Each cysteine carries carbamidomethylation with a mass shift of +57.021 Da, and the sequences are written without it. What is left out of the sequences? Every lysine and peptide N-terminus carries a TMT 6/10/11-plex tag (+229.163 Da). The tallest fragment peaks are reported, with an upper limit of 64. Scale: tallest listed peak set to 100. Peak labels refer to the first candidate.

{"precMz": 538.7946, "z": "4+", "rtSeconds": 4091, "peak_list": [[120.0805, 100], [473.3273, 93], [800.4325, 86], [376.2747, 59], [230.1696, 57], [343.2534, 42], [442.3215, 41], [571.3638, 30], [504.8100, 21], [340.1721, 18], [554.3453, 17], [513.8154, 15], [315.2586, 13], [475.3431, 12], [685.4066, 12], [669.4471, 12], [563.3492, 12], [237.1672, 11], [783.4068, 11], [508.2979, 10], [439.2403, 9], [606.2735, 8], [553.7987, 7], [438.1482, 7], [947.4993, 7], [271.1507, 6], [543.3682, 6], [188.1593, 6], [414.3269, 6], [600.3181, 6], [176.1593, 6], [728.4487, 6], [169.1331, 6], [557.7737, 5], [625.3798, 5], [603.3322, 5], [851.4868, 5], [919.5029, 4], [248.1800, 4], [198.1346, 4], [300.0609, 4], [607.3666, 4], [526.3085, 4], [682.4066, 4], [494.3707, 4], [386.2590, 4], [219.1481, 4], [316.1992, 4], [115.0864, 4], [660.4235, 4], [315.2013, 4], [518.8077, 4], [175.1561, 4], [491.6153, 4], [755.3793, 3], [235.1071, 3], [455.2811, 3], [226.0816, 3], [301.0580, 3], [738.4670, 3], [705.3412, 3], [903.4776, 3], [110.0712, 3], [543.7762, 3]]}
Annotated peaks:
ion	m/z
y1 +K	376.27
y2 +P	473.33
y2++	237.17
y4 +PV	669.45
y8++	553.80
y9++ +V	603.33
b1 +L	343.25
b2 +V	442.32
b3 +E	571.36
b4 +N	685.41
b5 +D	800.43
b6 +F	947.50
y5-H3PO4	738.47
y8-H3PO4++	504.81
y9-H3PO4++	554.35
b5-NH3	783.41
a1	315.26
a2	414.33
a3	543.37
a6	919.50
GGR internal	271.15
GGRS[+79.9663] internal	438.15
F immonium	120.08
cleaved tag	230.17
Potential peptides:
1) LVENDFVGGRS[+79.9663]PVPK (prob. 99%)
Formula: C88[13C]8H157N22[15N]2O29P
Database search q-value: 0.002
Protein match: Plakophilin-2 (PKP2, Q99959)
Protein positions: 92-106
Observed mass: 2151.149 Da
Residues whose order the peaks leave open: G8-S11, P12-V13

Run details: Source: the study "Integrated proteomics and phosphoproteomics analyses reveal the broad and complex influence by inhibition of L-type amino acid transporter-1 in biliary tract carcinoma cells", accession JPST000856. The specimen is from Homo sapiens. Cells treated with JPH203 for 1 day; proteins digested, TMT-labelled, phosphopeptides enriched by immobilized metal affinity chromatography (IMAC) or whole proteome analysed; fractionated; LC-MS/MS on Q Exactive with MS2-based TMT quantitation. Sample details: strain: KKU-213; material: biliary tract cancer cells; extract: IMAC phosphopeptide enrichment. The protein sample was treated with trypsin for digestion. Source instrument: Q Exactive.